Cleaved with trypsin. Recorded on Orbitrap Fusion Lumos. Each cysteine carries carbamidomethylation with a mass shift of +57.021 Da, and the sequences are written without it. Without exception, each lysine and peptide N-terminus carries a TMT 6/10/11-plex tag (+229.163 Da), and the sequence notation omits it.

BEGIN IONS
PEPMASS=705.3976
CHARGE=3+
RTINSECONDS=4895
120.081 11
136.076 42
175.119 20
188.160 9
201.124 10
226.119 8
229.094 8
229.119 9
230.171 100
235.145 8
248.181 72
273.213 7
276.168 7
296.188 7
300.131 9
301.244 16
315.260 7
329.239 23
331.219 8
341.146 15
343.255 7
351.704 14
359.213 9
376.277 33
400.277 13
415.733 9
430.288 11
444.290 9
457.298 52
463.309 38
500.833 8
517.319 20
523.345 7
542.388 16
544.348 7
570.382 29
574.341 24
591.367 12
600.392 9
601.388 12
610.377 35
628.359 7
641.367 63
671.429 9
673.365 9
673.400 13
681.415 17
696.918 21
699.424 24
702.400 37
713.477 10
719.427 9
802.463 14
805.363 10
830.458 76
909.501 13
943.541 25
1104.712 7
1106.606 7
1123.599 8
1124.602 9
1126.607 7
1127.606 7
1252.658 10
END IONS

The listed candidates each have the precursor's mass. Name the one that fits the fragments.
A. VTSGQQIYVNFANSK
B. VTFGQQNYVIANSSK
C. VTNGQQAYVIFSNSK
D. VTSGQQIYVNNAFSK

Candidate D.

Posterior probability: 0.99
Peak labels:
120.081  imm. F
136.076  imm. Y
230.171  intact tag
300.131  internal-NNA
301.244  a_1
329.239  b_1
376.277  y_1
430.288  b_2
463.309  y_2
517.319  b_3
574.341  b_4
610.377  y_3
681.415  y_4
702.400  b_5
802.463  a_6
830.458  b_6
909.501  y_6
943.541  b_7
1106.606  b_8